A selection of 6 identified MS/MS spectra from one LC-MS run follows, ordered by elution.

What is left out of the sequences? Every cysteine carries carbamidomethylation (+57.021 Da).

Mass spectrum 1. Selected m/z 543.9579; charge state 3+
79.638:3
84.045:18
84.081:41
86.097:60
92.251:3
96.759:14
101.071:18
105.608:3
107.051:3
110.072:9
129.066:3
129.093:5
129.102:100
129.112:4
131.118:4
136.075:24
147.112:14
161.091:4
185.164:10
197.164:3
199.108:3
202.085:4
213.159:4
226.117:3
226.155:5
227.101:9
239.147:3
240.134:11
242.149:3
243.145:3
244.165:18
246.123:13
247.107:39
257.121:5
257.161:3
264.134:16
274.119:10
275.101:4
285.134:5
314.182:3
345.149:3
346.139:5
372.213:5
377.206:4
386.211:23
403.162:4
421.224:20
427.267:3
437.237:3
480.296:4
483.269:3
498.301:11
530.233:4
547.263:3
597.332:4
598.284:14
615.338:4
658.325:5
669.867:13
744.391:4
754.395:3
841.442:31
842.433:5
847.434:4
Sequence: QYAGQKLPEENKPK
Confidence in the match: 90%
Also possible: -
Modifications: none
From protein: Arf-GAP domain-containing protein (TRIADDRAFT_58066, B3S2L3)
Position in protein: 118-131
Observed mass: 1628.852 Da
Fragment ions:
79.638:3 "n/a"
84.045:18 "imm(E-18)"
84.081:41 "imm(K-17)"
86.097:60 "imm(L/I)"
92.251:3 "n/a"
96.759:14 "n/a"
101.071:18 "a1"
105.608:3 "n/a"
107.051:3 "n/a"
110.072:9 "n/a"
129.066:3 "int(AG)"
129.093:5 "n/a"
129.102:100 "y1-18"
129.112:4 "n/a"
131.118:4 "n/a"
136.075:24 "imm(Y)"
147.112:14 "y1"
161.091:4 "n/a"
185.164:10 "n/a"
197.164:3 "n/a"
199.108:3 "int(PE-28)"
202.085:4 "n/a"
213.159:4 "n/a"
226.117:3 "n/a"
226.155:5 "y2-18"
227.101:9 "int(PE)"
239.147:3 "n/a"
240.134:11 "n/a"
242.149:3 "n/a"
243.145:3 "int(NK)"
244.165:18 "y2"
246.123:13 "n/a"
247.107:39 "n/a"
257.121:5 "int(AGQ)"
257.161:3 "int(QK)"
264.134:16 "a2"
274.119:10 "b2-18"
275.101:4 "b2-17"
285.134:5 "n/a"
314.182:3 "int(GQK)"
345.149:3 "b3-18"
346.139:5 "b3-17"
372.213:5 "n/a"
377.206:4 "n/a"
386.211:23 "b7-18^2+"
403.162:4 "b4-17"
421.224:20 "y7^2+"
427.267:3 "int(GQKL)"
437.237:3 "n/a"
480.296:4 "n/a"
483.269:3 "n/a"
498.301:11 "n/a"
530.233:4 "b5-18"
547.263:3 "n/a"
597.332:4 "y5-18"
598.284:14 "int(PEENK)"
615.338:4 "y5"
658.325:5 "b6-18"
669.867:13 "y12^2+"
744.391:4 "y6"
754.395:3 "n/a"
841.442:31 "y7"
842.433:5 "n/a"
847.434:4 "n/a"

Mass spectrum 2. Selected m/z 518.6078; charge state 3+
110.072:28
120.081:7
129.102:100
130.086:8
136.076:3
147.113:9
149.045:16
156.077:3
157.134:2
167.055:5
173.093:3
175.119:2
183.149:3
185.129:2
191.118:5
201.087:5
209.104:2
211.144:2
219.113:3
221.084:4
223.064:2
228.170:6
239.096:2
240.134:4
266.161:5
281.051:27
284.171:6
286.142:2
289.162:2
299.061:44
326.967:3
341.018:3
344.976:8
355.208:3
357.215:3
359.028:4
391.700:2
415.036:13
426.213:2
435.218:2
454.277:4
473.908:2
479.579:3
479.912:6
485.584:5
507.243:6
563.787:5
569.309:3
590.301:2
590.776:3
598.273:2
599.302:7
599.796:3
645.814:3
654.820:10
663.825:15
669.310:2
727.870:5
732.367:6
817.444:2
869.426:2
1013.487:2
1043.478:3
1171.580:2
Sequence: VKEALGSHYDVAHK
Confidence in the match: 99%
Also possible: -
Modifications: none
From protein: glutathione transferase (TRIADDRAFT_38086, B3S535)
Position in protein: 200-213
Observed mass: 1552.802 Da
Fragment ions:
110.072:28 "imm(H)"
120.081:7 "n/a"
129.102:100 "y1-18"
130.086:8 "y1-17"
136.076:3 "imm(Y)"
147.113:9 "y1"
149.045:16 "n/a"
156.077:3 "n/a"
157.134:2 "n/a"
167.055:5 "n/a"
173.093:3 "n/a"
175.119:2 "n/a"
183.149:3 "n/a"
185.129:2 "n/a"
191.118:5 "n/a"
201.087:5 "n/a"
209.104:2 "n/a"
211.144:2 "b2-17"
219.113:3 "n/a"
221.084:4 "n/a"
223.064:2 "n/a"
228.170:6 "b2"
239.096:2 "n/a"
240.134:4 "n/a"
266.161:5 "y2-18"
281.051:27 "n/a"
284.171:6 "y2"
286.142:2 "int(DVA)"
289.162:2 "n/a"
299.061:44 "n/a"
326.967:3 "n/a"
341.018:3 "n/a"
344.976:8 "n/a"
355.208:3 "y3"
357.215:3 "b3"
359.028:4 "n/a"
391.700:2 "n/a"
415.036:13 "n/a"
426.213:2 "y7-18^2+"
435.218:2 "y7^2+"
454.277:4 "y4"
473.908:2 "n/a"
479.579:3 "n/a"
479.912:6 "n/a"
485.584:5 "y13^3+"
507.243:6 "y9^2+"
563.787:5 "y10^2+"
569.309:3 "y5"
590.301:2 "y11-18^2+"
590.776:3 "n/a"
598.273:2 "n/a"
599.302:7 "y11^2+"
599.796:3 "n/a"
645.814:3 "n/a"
654.820:10 "y12-18^2+"
663.825:15 "y12^2+"
669.310:2 "n/a"
727.870:5 "y13^2+"
732.367:6 "y6"
817.444:2 "n/a"
869.426:2 "y7"
1013.487:2 "y9"
1043.478:3 "n/a"
1171.580:2 "n/a"

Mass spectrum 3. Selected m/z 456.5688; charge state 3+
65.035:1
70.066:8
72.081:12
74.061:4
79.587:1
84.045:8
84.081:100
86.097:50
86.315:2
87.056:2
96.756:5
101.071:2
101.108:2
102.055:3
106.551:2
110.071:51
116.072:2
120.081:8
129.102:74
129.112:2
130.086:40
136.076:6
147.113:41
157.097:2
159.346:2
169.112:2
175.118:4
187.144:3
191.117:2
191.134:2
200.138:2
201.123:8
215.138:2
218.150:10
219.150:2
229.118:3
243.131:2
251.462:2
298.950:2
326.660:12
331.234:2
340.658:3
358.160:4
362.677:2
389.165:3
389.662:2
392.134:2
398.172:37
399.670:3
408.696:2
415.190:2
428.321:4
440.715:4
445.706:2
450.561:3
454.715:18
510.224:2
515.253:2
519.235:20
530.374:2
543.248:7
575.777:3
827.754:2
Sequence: EREQHDLELAK
Confidence in the match: 99%
Also possible: -
Modifications: none
From protein: 26S proteasome regulatory subunit RPN3 (TRIADDRAFT_53909, B3RMD4)
Position in protein: 462-472
Observed mass: 1366.685 Da
Fragment ions:
65.035:1 "n/a"
70.066:8 "n/a"
72.081:12 "n/a"
74.061:4 "y1^2+"
79.587:1 "n/a"
84.045:8 "imm(E-18)"
84.081:100 "imm(K-17)"
86.097:50 "imm(L/I)"
86.315:2 "n/a"
87.056:2 "n/a"
96.756:5 "n/a"
101.071:2 "imm(Q)"
101.108:2 "imm(K)"
102.055:3 "a1"
106.551:2 "n/a"
110.071:51 "imm(H)"
116.072:2 "n/a"
120.081:8 "n/a"
129.102:74 "y1-18"
129.112:2 "imm(R)"
130.086:40 "y1-17"
136.076:6 "n/a"
147.113:41 "y1"
157.097:2 "n/a"
159.346:2 "n/a"
169.112:2 "n/a"
175.118:4 "n/a"
187.144:3 "n/a"
191.117:2 "n/a"
191.134:2 "n/a"
200.138:2 "y2-18"
201.123:8 "y2-17"
215.138:2 "n/a"
218.150:10 "y2"
219.150:2 "n/a"
229.118:3 "int(DL)"
243.131:2 "n/a"
251.462:2 "n/a"
298.950:2 "n/a"
326.660:12 "n/a"
331.234:2 "y3"
340.658:3 "b5^2+"
358.160:4 "int(DLE)"
362.677:2 "n/a"
389.165:3 "b6-18^2+"
389.662:2 "b6-17^2+"
392.134:2 "n/a"
398.172:37 "b6^2+"
399.670:3 "n/a"
408.696:2 "n/a"
415.190:2 "b3"
428.321:4 "n/a"
440.715:4 "n/a"
445.706:2 "b7-18^2+"
450.561:3 "p-18^3+"
454.715:18 "b7^2+"
510.224:2 "n/a"
515.253:2 "a4"
519.235:20 "b8^2+"
530.374:2 "n/a"
543.248:7 "b4"
575.777:3 "b9^2+"
827.754:2 "n/a"

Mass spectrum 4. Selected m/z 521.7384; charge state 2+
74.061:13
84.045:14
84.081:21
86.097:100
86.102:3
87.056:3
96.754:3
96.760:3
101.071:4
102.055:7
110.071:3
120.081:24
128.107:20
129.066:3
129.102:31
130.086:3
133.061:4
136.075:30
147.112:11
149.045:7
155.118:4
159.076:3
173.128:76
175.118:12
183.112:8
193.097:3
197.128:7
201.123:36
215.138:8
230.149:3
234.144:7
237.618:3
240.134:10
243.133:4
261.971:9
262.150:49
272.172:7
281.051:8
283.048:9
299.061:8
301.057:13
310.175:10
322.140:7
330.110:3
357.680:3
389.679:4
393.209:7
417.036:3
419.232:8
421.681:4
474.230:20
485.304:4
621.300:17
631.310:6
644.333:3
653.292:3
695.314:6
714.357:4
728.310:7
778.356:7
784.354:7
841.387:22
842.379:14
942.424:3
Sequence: SLM(+15.99)M(+15.99)EFPR
Confidence in the match: 99%
Also possible: -
Modifications: oxidation on M3 and oxidation on M4
From protein: P-type domain-containing protein (TRIADDRAFT_25103, B3RWC4)
Position in protein: 1595-1602
Observed mass: 1041.462 Da
Fragment ions:
74.061:13 "n/a"
84.045:14 "imm(E-18)"
84.081:21 "n/a"
86.097:100 "imm(L/I)"
86.102:3 "n/a"
87.056:3 "n/a"
96.754:3 "n/a"
96.760:3 "n/a"
101.071:4 "n/a"
102.055:7 "imm(E)"
110.071:3 "n/a"
120.081:24 "imm(F)"
128.107:20 "n/a"
129.066:3 "n/a"
129.102:31 "n/a"
130.086:3 "n/a"
133.061:4 "n/a"
136.075:30 "n/a"
147.112:11 "n/a"
149.045:7 "n/a"
155.118:4 "n/a"
159.076:3 "n/a"
173.128:76 "a2"
175.118:12 "y1"
183.112:8 "b2-18"
193.097:3 "n/a"
197.128:7 "n/a"
201.123:36 "b2"
215.138:8 "n/a"
230.149:3 "n/a"
234.144:7 "n/a"
237.618:3 "n/a"
240.134:10 "n/a"
243.133:4 "n/a"
261.971:9 "n/a"
262.150:49 "n/a"
272.172:7 "y2"
281.051:8 "n/a"
283.048:9 "n/a"
299.061:8 "n/a"
301.057:13 "n/a"
310.175:10 "n/a"
322.140:7 "n/a"
330.110:3 "n/a"
357.680:3 "n/a"
389.679:4 "y6-64^2+"
393.209:7 "n/a"
417.036:3 "n/a"
419.232:8 "y3"
421.681:4 "y6^2+"
474.230:20 "n/a"
485.304:4 "n/a"
621.300:17 "n/a"
631.310:6 "n/a"
644.333:3 "n/a"
653.292:3 "n/a"
695.314:6 "y5"
714.357:4 "n/a"
728.310:7 "n/a"
778.356:7 "y6-64"
784.354:7 "n/a"
841.387:22 "n/a"
842.379:14 "n/a"
942.424:3 "n/a"
Likely co-fragmented peptide: VTGYFPDSR [z=2] - y2 262.150 | y4 474.230 | y5 621.300 | y7 841.387 | y8 942.424

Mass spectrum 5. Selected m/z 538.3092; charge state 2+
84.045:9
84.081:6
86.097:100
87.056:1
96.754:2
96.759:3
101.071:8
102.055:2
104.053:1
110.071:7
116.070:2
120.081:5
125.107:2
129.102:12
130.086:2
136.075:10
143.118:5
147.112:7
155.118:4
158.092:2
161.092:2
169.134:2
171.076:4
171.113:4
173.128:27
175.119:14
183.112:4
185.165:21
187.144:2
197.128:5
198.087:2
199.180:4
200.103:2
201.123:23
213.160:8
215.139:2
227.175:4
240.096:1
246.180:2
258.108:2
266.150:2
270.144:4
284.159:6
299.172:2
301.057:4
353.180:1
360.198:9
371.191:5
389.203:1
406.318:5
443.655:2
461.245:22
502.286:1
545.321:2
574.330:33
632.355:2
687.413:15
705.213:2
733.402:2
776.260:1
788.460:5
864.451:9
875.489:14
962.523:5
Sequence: LSSTLLTGQR
Confidence in the match: 99%
Also possible: -
Modifications: none
From protein: thiopurine S-methyltransferase (TRIADDRAFT_58746, B3S3J5)
Position in protein: 254-263
Observed mass: 1074.604 Da
Fragment ions:
84.045:9 "imm(Q-17)"
84.081:6 "n/a"
86.097:100 "imm(L/I)"
87.056:1 "n/a"
96.754:2 "n/a"
96.759:3 "n/a"
101.071:8 "imm(Q)"
102.055:2 "n/a"
104.053:1 "n/a"
110.071:7 "n/a"
116.070:2 "n/a"
120.081:5 "n/a"
125.107:2 "n/a"
129.102:12 "n/a"
130.086:2 "n/a"
136.075:10 "n/a"
143.118:5 "n/a"
147.112:7 "n/a"
155.118:4 "n/a"
158.092:2 "y1-17"
161.092:2 "n/a"
169.134:2 "n/a"
171.076:4 "n/a"
171.113:4 "n/a"
173.128:27 "a2"
175.119:14 "y1"
183.112:4 "b2-18"
185.165:21 "n/a"
187.144:2 "int(TL-28)"
197.128:5 "int(TL-18)"
198.087:2 "n/a"
199.180:4 "int(LL-28)"
200.103:2 "n/a"
201.123:23 "b2"
213.160:8 "n/a"
215.139:2 "int(TL)"
227.175:4 "int(LL)"
240.096:1 "n/a"
246.180:2 "n/a"
258.108:2 "n/a"
266.150:2 "n/a"
270.144:4 "b3-18"
284.159:6 "n/a"
299.172:2 "n/a"
301.057:4 "n/a"
353.180:1 "n/a"
360.198:9 "y3"
371.191:5 "b4-18"
389.203:1 "b4"
406.318:5 "n/a"
443.655:2 "n/a"
461.245:22 "y4"
502.286:1 "b5"
545.321:2 "n/a"
574.330:33 "y5"
632.355:2 "n/a"
687.413:15 "y6"
705.213:2 "n/a"
733.402:2 "n/a"
776.260:1 "n/a"
788.460:5 "y7"
864.451:9 "n/a"
875.489:14 "y8"
962.523:5 "y9"

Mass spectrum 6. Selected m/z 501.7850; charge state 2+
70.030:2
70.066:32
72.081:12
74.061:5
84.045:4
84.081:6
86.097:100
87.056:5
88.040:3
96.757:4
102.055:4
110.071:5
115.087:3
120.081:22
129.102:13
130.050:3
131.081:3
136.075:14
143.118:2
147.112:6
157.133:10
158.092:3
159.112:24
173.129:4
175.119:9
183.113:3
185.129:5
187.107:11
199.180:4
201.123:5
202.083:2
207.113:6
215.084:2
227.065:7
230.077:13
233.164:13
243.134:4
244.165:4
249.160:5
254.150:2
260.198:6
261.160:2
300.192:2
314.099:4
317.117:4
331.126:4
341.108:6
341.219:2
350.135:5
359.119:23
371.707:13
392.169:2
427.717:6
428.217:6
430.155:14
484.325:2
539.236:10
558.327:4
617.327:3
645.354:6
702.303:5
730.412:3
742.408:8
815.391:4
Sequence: LFPSSLNPK
Confidence in the match: 98%
Also possible: -
Modifications: none
From protein: Calreticulin (TRIADDRAFT_63359, B3S3X6)
Position in protein: 112-120
Observed mass: 1001.555 Da
Fragment ions:
70.030:2 "n/a"
70.066:32 "imm(P)"
72.081:12 "n/a"
74.061:5 "n/a"
84.045:4 "n/a"
84.081:6 "imm(K-17)"
86.097:100 "imm(L/I)"
87.056:5 "imm(N)"
88.040:3 "n/a"
96.757:4 "n/a"
102.055:4 "n/a"
110.071:5 "n/a"
115.087:3 "n/a"
120.081:22 "imm(F)"
129.102:13 "y1-18"
130.050:3 "n/a"
131.081:3 "n/a"
136.075:14 "n/a"
143.118:2 "n/a"
147.112:6 "y1"
157.133:10 "n/a"
158.092:3 "n/a"
159.112:24 "n/a"
173.129:4 "n/a"
175.119:9 "n/a"
183.113:3 "n/a"
185.129:5 "n/a"
187.107:11 "n/a"
199.180:4 "n/a"
201.123:5 "n/a"
202.083:2 "n/a"
207.113:6 "n/a"
215.084:2 "n/a"
227.065:7 "n/a"
230.077:13 "n/a"
233.164:13 "a2"
243.134:4 "n/a"
244.165:4 "y2"
249.160:5 "n/a"
254.150:2 "n/a"
260.198:6 "n/a"
261.160:2 "b2"
300.192:2 "n/a"
314.099:4 "n/a"
317.117:4 "n/a"
331.126:4 "n/a"
341.108:6 "n/a"
341.219:2 "n/a"
350.135:5 "n/a"
359.119:23 "n/a"
371.707:13 "y7^2+"
392.169:2 "n/a"
427.717:6 "n/a"
428.217:6 "n/a"
430.155:14 "n/a"
484.325:2 "n/a"
539.236:10 "n/a"
558.327:4 "y5"
617.327:3 "n/a"
645.354:6 "b6"
702.303:5 "n/a"
730.412:3 "n/a"
742.408:8 "y7"
815.391:4 "n/a"

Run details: Sampled organism(s): Trichoplax sp. H2. The sample: material: whole animals. Proteins were cut into peptides with trypsin. How were the spectra acquired? On Q Exactive, using HCD.